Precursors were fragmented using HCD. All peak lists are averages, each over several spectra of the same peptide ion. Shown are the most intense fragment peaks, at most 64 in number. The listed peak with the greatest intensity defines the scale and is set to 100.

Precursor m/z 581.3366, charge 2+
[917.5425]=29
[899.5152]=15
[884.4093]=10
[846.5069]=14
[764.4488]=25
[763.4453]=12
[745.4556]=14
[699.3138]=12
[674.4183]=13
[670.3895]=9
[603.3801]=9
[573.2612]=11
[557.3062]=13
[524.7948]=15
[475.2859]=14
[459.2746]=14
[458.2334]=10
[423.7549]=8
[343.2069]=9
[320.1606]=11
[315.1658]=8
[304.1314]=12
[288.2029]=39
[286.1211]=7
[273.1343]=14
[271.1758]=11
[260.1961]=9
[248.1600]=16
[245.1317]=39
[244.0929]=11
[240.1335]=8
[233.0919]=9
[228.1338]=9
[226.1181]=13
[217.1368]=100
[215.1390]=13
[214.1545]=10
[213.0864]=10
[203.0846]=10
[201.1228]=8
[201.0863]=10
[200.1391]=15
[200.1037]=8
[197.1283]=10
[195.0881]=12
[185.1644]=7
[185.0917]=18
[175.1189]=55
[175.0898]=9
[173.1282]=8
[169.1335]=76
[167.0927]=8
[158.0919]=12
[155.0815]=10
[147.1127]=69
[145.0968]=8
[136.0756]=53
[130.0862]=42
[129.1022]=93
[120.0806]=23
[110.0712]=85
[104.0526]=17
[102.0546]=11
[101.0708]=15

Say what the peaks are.
y1: 147.1127
y2: 248.1600
y4: 475.2859
y5: 603.3801
y6: 674.4183
y7: 745.4556
y8: 846.5069
y8++: 423.7549
y9: 917.5425
y9++: 459.2746
y10++: 524.7948
b2: 245.1317
y1-H2O: 129.1022
y1-NH3: 130.0862
a2: 217.1368
internal AAK: 271.1758
internal MAT-H2O: 286.1211
internal MAT: 304.1314
internal ATAA: 315.1658
imm(M): 104.0526

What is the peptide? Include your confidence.
1. IMATAAKNITK, probability 0.99

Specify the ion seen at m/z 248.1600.
The signal at m/z 248.1600 corresponds to y2, namely the last 2 residues (TK), charge 1+.

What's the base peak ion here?
For m/z 217.1368, the assignment is a2: the first 2 residues (IM), charge 1+, minus CO.

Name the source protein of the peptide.
Lactaldehyde dehydrogenase (aldA, P25553), residues 237 to 247.